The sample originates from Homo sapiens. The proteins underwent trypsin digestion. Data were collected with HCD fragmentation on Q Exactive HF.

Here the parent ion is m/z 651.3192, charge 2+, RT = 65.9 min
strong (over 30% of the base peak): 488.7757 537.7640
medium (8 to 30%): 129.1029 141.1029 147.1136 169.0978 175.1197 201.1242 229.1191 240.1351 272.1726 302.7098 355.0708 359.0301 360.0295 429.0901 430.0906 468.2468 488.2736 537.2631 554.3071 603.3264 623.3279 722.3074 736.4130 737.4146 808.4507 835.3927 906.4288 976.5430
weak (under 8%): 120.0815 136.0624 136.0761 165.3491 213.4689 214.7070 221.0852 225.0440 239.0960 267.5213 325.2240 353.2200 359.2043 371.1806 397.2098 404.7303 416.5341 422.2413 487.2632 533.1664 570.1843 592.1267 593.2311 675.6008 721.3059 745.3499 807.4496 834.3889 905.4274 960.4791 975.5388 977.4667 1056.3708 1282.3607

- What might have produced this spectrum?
  LDPAALS(ph)PANPR - 99%

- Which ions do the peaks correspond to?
  175.1197 → y1
272.1726 → y2
554.3071 → y5
721.3059 → y6
834.3889 → y7
905.4274 → y8
537.2631 → y10++
229.1191 → b2
397.2098 → b4
468.2468 → b5
623.3279 → y6-H3PO4
736.4130 → y7-H3PO4
807.4496 → y8-H3PO4
975.5388 → y10-H3PO4
488.2736 → y10-H3PO4++
201.1242 → a2
240.1351 → internal PAA
353.2200 → internal PAAL

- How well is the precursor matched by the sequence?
  Theoretical m/z 651.3161; mass error +4.7 ppm.

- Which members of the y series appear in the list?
  y1, y2, y5, y6, y7, y8 and y10.

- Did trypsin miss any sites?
  None were missed.